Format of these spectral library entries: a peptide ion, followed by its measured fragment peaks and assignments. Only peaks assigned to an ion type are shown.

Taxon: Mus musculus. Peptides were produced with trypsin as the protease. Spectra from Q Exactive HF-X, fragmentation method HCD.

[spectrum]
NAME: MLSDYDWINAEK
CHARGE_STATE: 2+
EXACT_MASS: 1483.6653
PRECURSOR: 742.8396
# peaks
104.053(136) (imm M)
129.103(221) (y1-H2O)
136.076(151) (imm Y)
159.092(1000) (imm W)
201.124(53) (internal LS)
217.137(680) (a2)
245.132(150) (b2)
302.115(23) (internal DW)
332.165(28) (b3)
347.192(33) (y3)
461.237(144) (y4)
465.178(23) (internal YDW)
481.157(31) (internal SDYD)
574.323(62) (y5)
760.402(87) (y6)
875.425(69) (y7)
1038.491(58) (y8)
1153.518(36) (y9)
1222.550(14) (y10-H2O)
1223.530(18) (y10-NH3)
1240.550(163) (y10)
P(correct): 0.99

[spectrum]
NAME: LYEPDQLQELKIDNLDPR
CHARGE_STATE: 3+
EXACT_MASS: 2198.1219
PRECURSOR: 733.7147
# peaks
175.119(97) (y1)
249.160(399) (a2)
272.172(1000) (y2)
277.155(182) (b2)
293.113(37) (internal YE)
341.146(69) (internal PDQ)
378.205(12) (a3)
406.198(26) (b3)
454.230(27) (internal PDQL)
582.290(20) (internal PDQLQ)
614.327(30) (y5)
670.859(10) (y11++)
711.329(29) (internal PDQLQE)
729.354(38) (y6)
842.439(40) (y7)
897.475(112) (y15++)
952.989(32) (y16-H2O++)
953.490(42) (y16-H2O++ isotope)
961.995(27) (y16++)
970.530(37) (y8)
1065.600(16) (y9-H2O)
1066.582(11) (y9-NH3)
1083.619(26) (y9)
1212.662(20) (y10)
1340.715(22) (y11)
P(correct): 0.99

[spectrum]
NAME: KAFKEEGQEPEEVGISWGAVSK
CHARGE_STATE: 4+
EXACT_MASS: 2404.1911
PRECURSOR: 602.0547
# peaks
171.113(115) (internal GI)
173.128(78) (internal IS-CO)
199.108(152) (internal EP-CO)
201.123(162) (internal IS)
227.102(320) (internal EP)
234.145(275) (y2)
246.122(146) (internal SW-CO)
274.119(131) (internal SW)
315.665(88) (y6-NH3++)
331.141(76) (internal SWG)
333.215(118) (y3)
347.207(74) (b3)
356.145(348) (internal EPE)
402.177(128) (internal SWGA)
455.211(86) (internal PEEV)
461.272(527) (y5)
524.259(119) (b9++)
572.783(119) (b10++)
637.306(270) (b11++)
647.351(419) (y6)
701.827(431) (b12++)
734.382(1000) (y7)
779.870(225) (b14++)
847.457(189) (y8)
904.490(370) (y9)
918.472(151) (b8)
1047.508(340) (b9)
1103.537(51) (y20++)
P(correct): 0.99

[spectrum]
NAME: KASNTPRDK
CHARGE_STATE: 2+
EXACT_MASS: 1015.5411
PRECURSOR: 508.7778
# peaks
84.081(719) (imm K-NH3)
101.108(90) (a1)
129.102(1000) (y1-H2O)
147.113(70) (y1)
200.139(89) (b2)
270.144(35) (b3-NH3)
435.723(68) (b8++)
444.730(207) (y8++)
499.772(113) (precursor-H2O++)
500.266(240) (precursor-NH3++)
515.293(112) (y4)
616.334(53) (y5)
730.391(51) (y6)
817.412(271) (y7)
888.457(294) (y8)
P(correct): 0.99

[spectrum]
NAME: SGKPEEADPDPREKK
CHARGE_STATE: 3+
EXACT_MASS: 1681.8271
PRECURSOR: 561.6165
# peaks
129.103(1000) (y1-H2O)
130.087(58) (y1-NH3)
147.113(95) (y1)
320.201(104) (y5-H2O++)
329.207(436) (y5++)
427.182(33) (internal PEEA)
435.246(239) (y7++)
542.210(198) (internal PEEAD)
595.285(197) (internal PDPRE)
628.292(31) (b6)
657.406(272) (y5)
699.331(31) (b7)
705.847(136) (y12++)
814.357(187) (b8)
869.487(56) (y7)
1026.437(99) (b10)
1184.586(13) (y10)
P(correct): 0.99

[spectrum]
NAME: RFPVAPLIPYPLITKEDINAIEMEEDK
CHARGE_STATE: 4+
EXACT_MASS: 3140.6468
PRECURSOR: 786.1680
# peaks
228.135(85) (internal IN)
233.129(467) (internal PY-CO)
261.124(216) (internal PY)
262.143(67) (y2)
324.229(102) (internal PLI)
334.698(290) (b6++)
373.174(49) (y3-H2O)
391.184(68) (y3)
425.278(51) (internal PLIT)
447.782(32) (b8++)
471.265(74) (internal IPYP)
520.223(74) (y4)
571.337(498) (b5)
651.260(124) (y5)
663.337(53) (y17+++)
753.480(217) (a7)
780.305(228) (y6)
781.473(1000) (b7)
866.569(422) (a8)
894.559(785) (b8)
964.434(107) (y8)
994.499(758) (y17++)
1076.040(93) (y18++)
1076.537(146) (y18++ isotope)
1078.470(123) (y9)
1124.566(368) (y19++)
1191.574(124) (y10)
1306.586(88) (y11)
1435.628(171) (y12)
1563.733(89) (y13)
1664.775(160) (y14)
1777.873(50) (y15)
P(correct): 0.99